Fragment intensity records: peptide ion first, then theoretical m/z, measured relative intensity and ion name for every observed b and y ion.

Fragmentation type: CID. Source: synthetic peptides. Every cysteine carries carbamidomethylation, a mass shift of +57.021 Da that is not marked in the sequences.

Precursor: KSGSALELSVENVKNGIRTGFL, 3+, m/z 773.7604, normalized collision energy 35
273.1557 / 2 = b3, 279.1703 / 10 = y2, 297.1739 / 4 = y5++,
336.1918 / 2 = y3, 337.1794 / 4 = b7++, 360.1878 / 1 = b4,
382.2267 / 3 = y7++, 393.7214 / 3 = b8++, 431.2249 / 14 = b5,
437.2375 / 14 = b9++, 437.2395 / 14 = y4, 439.2481 / 6 = y8++,
503.2956 / 49 = y9++, 544.3090 / 36 = b6, 551.2930 / 7 = b11++,
552.8298 / 26 = y10++, 593.3406 / 125 = y5, 608.3144 / 31 = b12++,
609.8513 / 91 = y11++, 657.8486 / 30 = b13++, 673.3515 / 56 = b7,
674.3726 / 67 = y12++, 706.4246 / 47 = y6, 721.8961 / 9 = b14++,
723.9068 / 28 = y13++, 763.4461 / 129 = y7, 767.4229 / 48 = y14++,
786.4356 / 41 = b8, 807.4283 / 12 = b16++, 823.9648 / 137 = y15++,
863.9703 / 37 = b17++, 873.4677 / 35 = b9, 877.4890 / 396 = y8,
888.4861 / 121 = y16++, 942.0209 / 46 = b18++, 945.0282 / 127 = y17++,
972.5360 / 59 = b10, 980.5468 / 30 = y18++, 992.5447 / 8 = b19++,
1005.5840 / 225 = y9, 1021.0555 / 14 = b20++, 1024.0627 / 52 = y19++,
1052.5735 / 310 = y20++, 1094.5897 / 41 = b21++, 1096.0895 / 999 = y21++,
1101.5786 / 120 = b11, 1104.6523 / 25 = y10, 1215.6216 / 54 = b12,
1218.6953 / 42 = y11, 1314.6899 / 86 = b13, 1347.7379 / 24 = y12,
1442.7849 / 6 = b14, 1446.8064 / 7 = y13, 1533.8384 / 19 = y14,
1556.8279 / 1 = b15, 1646.9225 / 3 = y15, 1775.9650 / 2 = y16

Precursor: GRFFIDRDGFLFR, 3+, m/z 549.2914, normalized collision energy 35
175.1190 / 74 = y1, 214.1299 / 37 = b2, 218.1394 / 3 = y3++,
311.1790 / 2 = b5++, 320.1843 / 5 = y5++, 322.1874 / 51 = y2,
361.1983 / 11 = b3, 368.6925 / 5 = b6++, 435.2714 / 92 = y3,
446.7430 / 174 = b7++, 455.7483 / 825 = y7++, 504.2565 / 361 = b8++,
508.2667 / 73 = b4, 513.2618 / 50 = y8++, 532.7672 / 26 = b9++,
569.8038 / 82 = y9++, 582.3398 / 52 = y4, 606.3015 / 104 = b10++,
621.3508 / 77 = b5, 639.3613 / 313 = y5, 643.3380 / 194 = y10++,
662.8435 / 289 = b11++, 716.8723 / 533 = y11++, 736.3777 / 999 = b6,
754.3882 / 151 = y6, 892.4788 / 1 = b7, 1007.5057 / 1 = b8,
1025.5164 / 1 = y8, 1211.5956 / 1 = b10, 1324.6797 / 1 = b11

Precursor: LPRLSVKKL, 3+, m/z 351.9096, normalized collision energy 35
132.1019 / 6 = y1, 184.1263 / 1 = b3++, 194.6496 / 1 = y3++,
211.1441 / 1 = b2, 240.6683 / 2 = b4++, 244.1838 / 4 = y4++,
260.1969 / 23 = y2, 284.1843 / 7 = b5++, 287.6998 / 4 = y5++,
333.7185 / 10 = b6++, 344.2418 / 1 = y6++, 367.2452 / 2 = b3,
388.2918 / 15 = y3, 397.7660 / 6 = b7++, 422.2924 / 18 = y7++,
461.8135 / 80 = b8++, 470.8188 / 999 = y8++, 480.3293 / 3 = b4,
487.3603 / 10 = y4, 567.3613 / 5 = b5, 574.3923 / 3 = y5,
666.4297 / 4 = b6, 687.4763 / 1 = y6, 794.5247 / 7 = b7

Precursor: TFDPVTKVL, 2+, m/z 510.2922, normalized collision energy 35
231.1703 / 55 = y2, 249.1234 / 369 = b2, 280.1943 / 3 = y5++,
328.7207 / 48 = y6++, 359.2653 / 46 = y3, 364.1503 / 465 = b3,
386.2342 / 172 = y7++, 395.2107 / 30 = b7++, 444.7449 / 679 = b8++,
460.3130 / 106 = y4, 461.2031 / 21 = b4, 559.3813 / 26 = y5,
560.2715 / 59 = b5, 656.4341 / 732 = y6, 661.3192 / 58 = b6,
771.4611 / 999 = y7, 789.4141 / 137 = b7, 888.4825 / 480 = b8,
918.5295 / 4 = y8

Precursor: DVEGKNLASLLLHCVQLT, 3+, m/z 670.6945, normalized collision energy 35
215.1026 / 16 = b2, 233.1496 / 37 = y2, 265.1345 / 1 = b5++,
322.1559 / 1 = b6++, 344.1452 / 7 = b3, 361.2082 / 24 = y3,
379.1867 / 1 = y6++, 401.1667 / 3 = b4, 414.2165 / 3 = b8++,
435.7287 / 1 = y7++, 457.7325 / 2 = b9++, 460.2766 / 2 = y4,
492.2708 / 2 = y8++, 514.2745 / 11 = b10++, 529.2617 / 6 = b5,
570.8166 / 37 = b11++, 592.3288 / 4 = y10++, 620.3073 / 8 = y5,
627.3586 / 14 = b12++, 627.8474 / 14 = y11++, 643.3046 / 18 = b6,
684.3894 / 4 = y12++, 695.8881 / 24 = b13++, 741.4109 / 2 = y13++,
756.3887 / 4 = b7, 757.3661 / 5 = y6, 775.9034 / 12 = b14++,
805.4584 / 2 = y14++, 825.4376 / 283 = b15++, 827.4258 / 9 = b8,
833.9691 / 6 = y15++, 870.4502 / 7 = y7, 889.4669 / 999 = b16++,
898.4904 / 6 = y16++, 914.4578 / 3 = b9, 946.0089 / 135 = b17++,
948.0246 / 56 = y17++, 983.5342 / 1 = y8, 1027.5419 / 6 = b10,
1096.6183 / 1 = y9, 1140.6259 / 2 = b11, 1183.6504 / 1 = y10,
1253.7100 / 2 = b12, 1254.6875 / 1 = y11

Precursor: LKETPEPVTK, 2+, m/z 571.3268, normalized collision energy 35
242.1863 / 217 = b2, 248.1605 / 33 = y2, 285.1683 / 1 = b5++,
287.1658 / 3 = y5++, 347.2289 / 3 = y3, 349.6896 / 1 = b6++,
371.2289 / 174 = b3, 386.2160 / 2 = y7++, 398.2160 / 2 = b7++,
444.2816 / 196 = y4, 447.7502 / 1 = b8++, 472.2766 / 146 = b4,
498.2740 / 11 = b9++, 514.7848 / 295 = y9++, 573.3243 / 1 = y5,
670.3770 / 551 = y6, 698.3719 / 82 = b6, 771.4247 / 425 = y7,
795.4247 / 3 = b7, 894.4931 / 52 = b8, 900.4673 / 999 = y8,
995.5408 / 55 = b9, 1028.5623 / 7 = y9

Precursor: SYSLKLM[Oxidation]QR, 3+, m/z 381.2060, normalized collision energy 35
175.1190 / 2 = y1, 251.1026 / 138 = b2, 282.1521 / 4 = y4++,
290.1605 / 1 = b5++, 303.1775 / 1 = y2, 338.1347 / 16 = b3,
346.1996 / 19 = y5++, 402.7416 / 34 = y6++, 420.2202 / 1 = b7++,
446.2577 / 999 = y7++, 450.2129 / 2 = y3, 451.2187 / 2 = b4,
484.2495 / 1 = b8++, 527.7893 / 83 = y8++, 563.2970 / 2 = y4,
579.3137 / 1 = b5, 691.3920 / 1 = y5, 692.3978 / 1 = b6

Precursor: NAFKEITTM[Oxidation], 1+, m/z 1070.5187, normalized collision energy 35
333.1557 / 102 = b3, 368.1486 / 12 = y3, 461.2507 / 60 = b4,
590.2933 / 370 = b5, 610.2753 / 32 = y5, 703.3774 / 999 = b6,
738.3702 / 205 = y6, 804.4250 / 421 = b7, 885.4387 / 204 = y7,
905.4727 / 579 = b8, 956.4758 / 56 = y8

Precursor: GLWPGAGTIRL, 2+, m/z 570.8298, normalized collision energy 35
171.1128 / 10 = b2, 280.1818 / 1 = y5++, 288.2030 / 17 = y2,
344.2110 / 2 = y7++, 357.1921 / 270 = b3, 392.7374 / 206 = y8++,
401.2871 / 15 = y3, 454.2449 / 29 = b4, 485.7771 / 580 = y9++,
502.3347 / 13 = y4, 505.2825 / 168 = b10++, 511.2664 / 10 = b5,
542.3191 / 136 = y10++, 559.3562 / 79 = y5, 582.3035 / 41 = b6,
630.3933 / 17 = y6, 639.3250 / 16 = b7, 687.4148 / 34 = y7,
740.3726 / 8 = b8, 784.4676 / 999 = y8, 853.4567 / 20 = b9,
970.5469 / 18 = y9, 1009.5578 / 3 = b10, 1083.6310 / 1 = y10